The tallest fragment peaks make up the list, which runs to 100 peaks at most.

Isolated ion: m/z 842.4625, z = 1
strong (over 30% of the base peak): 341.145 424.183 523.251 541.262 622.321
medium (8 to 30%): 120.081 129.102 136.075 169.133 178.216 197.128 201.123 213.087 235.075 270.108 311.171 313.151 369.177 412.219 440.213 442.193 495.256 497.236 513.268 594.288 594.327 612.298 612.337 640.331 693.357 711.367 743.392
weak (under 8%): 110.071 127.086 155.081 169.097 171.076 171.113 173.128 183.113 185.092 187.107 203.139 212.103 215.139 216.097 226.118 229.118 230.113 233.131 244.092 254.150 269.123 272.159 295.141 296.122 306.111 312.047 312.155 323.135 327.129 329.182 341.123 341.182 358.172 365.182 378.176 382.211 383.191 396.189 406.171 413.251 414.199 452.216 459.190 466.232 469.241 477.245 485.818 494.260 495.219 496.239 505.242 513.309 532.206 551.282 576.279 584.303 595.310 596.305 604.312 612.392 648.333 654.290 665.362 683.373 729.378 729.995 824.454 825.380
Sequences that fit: {"VPDGATVAL": "medium, 75%", "PDGATVALV": "very low, 15%", "NPEVTVAL": "very low, 5%"}
Another sequence also explains some of the peaks.
Neutral mass: 841.455 Da
Fragment matches (top candidate):
- y2, 203.14
- y8, 743.39
- b2, 197.13
- b3, 312.16
- b4, 369.18
- b5, 440.21
- b6, 541.26
- b7, 640.33
- b8, 711.37
- b6-H2O, 523.25
- b7-H2O, 622.32
- b8-H2O, 693.36
- a2, 169.13
- a4, 341.18
- a5, 412.22
- a6, 513.27
- a7, 612.34
- a8, 683.37
- prec-H2O, 824.45
- int(GAT-H2O), 212.10
- int(GAT), 230.11
- int(DGA), 244.09
- int(ATV-H2O), 254.15
- int(PDG), 270.11
- int(ATV), 272.16
- int(GATV), 329.18
- int(PDGA), 341.15
- int(PDGAT), 442.19

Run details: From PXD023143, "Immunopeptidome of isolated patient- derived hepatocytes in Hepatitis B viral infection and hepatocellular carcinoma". Sample from Homo sapiens. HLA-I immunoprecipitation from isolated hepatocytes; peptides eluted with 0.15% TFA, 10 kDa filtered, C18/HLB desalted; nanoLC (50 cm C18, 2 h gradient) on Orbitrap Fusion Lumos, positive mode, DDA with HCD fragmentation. Sample conditions: extract: HLA-I bound peptides (immunoprecipitation). Enzyme: none (no digestion step). Fragmentation by HCD; spectra measured on Orbitrap Fusion Lumos.